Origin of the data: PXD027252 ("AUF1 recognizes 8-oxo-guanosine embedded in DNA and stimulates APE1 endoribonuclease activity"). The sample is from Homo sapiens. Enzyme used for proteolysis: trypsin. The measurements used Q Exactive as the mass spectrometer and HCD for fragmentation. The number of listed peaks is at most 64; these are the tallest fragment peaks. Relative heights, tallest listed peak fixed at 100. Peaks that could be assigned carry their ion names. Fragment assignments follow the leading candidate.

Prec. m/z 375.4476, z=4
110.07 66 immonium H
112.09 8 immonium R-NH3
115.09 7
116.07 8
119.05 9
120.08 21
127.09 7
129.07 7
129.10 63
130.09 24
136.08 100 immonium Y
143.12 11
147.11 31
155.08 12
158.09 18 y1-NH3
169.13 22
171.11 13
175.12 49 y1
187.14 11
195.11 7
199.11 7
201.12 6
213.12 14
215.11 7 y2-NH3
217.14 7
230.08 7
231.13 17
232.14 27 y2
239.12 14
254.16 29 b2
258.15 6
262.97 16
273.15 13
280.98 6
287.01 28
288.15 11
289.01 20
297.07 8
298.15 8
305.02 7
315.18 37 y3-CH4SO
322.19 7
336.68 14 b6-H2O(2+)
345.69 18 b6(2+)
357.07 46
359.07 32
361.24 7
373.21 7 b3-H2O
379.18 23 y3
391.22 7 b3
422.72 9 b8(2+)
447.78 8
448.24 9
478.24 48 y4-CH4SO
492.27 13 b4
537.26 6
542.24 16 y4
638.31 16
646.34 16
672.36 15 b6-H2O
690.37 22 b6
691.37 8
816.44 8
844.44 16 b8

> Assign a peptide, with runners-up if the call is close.
RPHTPTPGIYM(ox)GR, probability 99%

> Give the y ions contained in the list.
y1, y2, y3 and y4.

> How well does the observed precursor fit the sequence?
Theoretical m/z = 375.4450, thus error = +6.8 ppm.